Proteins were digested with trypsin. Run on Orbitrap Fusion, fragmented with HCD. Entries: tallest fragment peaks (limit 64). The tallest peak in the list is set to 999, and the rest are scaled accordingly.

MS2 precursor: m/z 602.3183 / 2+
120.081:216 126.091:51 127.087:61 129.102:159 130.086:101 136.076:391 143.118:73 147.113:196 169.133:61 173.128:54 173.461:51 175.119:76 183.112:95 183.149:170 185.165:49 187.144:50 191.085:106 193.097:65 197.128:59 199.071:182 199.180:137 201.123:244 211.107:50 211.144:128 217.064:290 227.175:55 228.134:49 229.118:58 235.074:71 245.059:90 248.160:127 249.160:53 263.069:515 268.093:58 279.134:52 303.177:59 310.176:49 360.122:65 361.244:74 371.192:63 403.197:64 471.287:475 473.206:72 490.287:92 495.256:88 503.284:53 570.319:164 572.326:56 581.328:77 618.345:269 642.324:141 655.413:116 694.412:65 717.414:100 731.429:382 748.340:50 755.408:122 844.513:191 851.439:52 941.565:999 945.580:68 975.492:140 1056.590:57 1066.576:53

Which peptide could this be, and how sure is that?
M[Oxidation]DPLIQELTK
Certainty: confident, 99%

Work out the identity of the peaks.
y1-H2O: 129.102
y1-NH3: 130.086
y1: 147.113
int. PL-CO: 183.149
b2-CH4SO: 199.071
int. LI-CO: 199.180
int. PL: 211.144
int. LI: 227.175
a2: 235.074
b2-H2O: 245.059
y2: 248.160
b2: 263.069
b3: 360.122
y3: 361.244
int. IQE: 371.192
y8(2+): 471.287
b4: 473.206
y4: 490.287
precursor-CH4SO(2+): 570.319
int. PLIQE: 581.328
y5: 618.345
int. PLIQEL: 694.412
y6: 731.429
y7: 844.513
y8: 941.565
y9: 1056.590

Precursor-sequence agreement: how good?
The calculated m/z equals 602.3181; accordingly, the error equals +0.3 ppm.

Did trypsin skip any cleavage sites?
No site was missed.

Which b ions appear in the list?
b2, b3 and b4.

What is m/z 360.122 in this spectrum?
Assignment for m/z 360.122: b3, i.e. the first 3 residues (MDP), charge 1+.